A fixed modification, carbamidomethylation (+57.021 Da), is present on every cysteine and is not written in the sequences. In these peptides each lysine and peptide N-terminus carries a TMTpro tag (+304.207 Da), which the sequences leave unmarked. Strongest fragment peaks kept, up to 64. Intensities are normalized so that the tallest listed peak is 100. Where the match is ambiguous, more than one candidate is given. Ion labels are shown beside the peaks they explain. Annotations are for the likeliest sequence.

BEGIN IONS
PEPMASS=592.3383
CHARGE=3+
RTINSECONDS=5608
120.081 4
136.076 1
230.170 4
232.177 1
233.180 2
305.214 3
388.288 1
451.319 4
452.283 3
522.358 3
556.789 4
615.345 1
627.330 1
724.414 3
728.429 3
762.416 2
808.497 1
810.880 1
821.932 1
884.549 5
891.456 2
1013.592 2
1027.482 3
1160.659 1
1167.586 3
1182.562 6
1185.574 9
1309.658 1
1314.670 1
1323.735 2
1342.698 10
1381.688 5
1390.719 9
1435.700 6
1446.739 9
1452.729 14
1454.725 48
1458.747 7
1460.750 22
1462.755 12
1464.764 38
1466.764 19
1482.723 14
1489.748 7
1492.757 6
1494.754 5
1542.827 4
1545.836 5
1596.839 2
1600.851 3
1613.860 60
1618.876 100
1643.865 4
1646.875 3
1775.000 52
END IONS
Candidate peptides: no peptide assigned
Measured neutral mass: 1773.993 Da

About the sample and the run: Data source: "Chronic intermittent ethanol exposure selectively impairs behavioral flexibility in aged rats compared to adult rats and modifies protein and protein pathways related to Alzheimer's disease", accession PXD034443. The biological source of the sample is Rattus norvegicus. Conditions of this sample: material: hippocampus; time: young adult (8 weeks old at start); tmt mix: ethanol gavage and water gavage rats; fraction: 21. Proteolysis was carried out with trypsin. The instrument used was Q Exactive HF.